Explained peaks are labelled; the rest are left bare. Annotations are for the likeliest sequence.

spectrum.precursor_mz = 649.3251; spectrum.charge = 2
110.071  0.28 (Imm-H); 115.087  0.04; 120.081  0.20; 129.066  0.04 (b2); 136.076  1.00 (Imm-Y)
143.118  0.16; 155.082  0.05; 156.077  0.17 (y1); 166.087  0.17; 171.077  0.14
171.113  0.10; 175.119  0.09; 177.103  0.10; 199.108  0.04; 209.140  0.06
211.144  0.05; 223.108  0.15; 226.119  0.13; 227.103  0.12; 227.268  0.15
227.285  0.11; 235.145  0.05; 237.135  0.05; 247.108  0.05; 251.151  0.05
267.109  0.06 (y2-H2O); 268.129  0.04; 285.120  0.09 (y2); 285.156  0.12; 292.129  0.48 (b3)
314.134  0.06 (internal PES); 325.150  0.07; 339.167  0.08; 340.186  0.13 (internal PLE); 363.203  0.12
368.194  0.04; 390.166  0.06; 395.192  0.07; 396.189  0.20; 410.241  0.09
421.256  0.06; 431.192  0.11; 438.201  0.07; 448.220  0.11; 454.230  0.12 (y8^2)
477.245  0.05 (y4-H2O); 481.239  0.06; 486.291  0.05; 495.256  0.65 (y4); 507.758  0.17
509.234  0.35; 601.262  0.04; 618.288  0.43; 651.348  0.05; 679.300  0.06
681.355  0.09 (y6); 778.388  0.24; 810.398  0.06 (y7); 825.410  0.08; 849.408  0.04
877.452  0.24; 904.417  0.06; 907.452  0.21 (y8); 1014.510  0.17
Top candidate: AGYVPESVPLEH [confident]
Elemental formula: C59H88N14O19
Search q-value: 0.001
Specificity: one end was not made by the enzyme
Order taken from the database: A1-G2, S7-V8, P9-L10

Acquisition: Peptides were generated by digestion with trypsin. Ion dissociation was performed by HCD.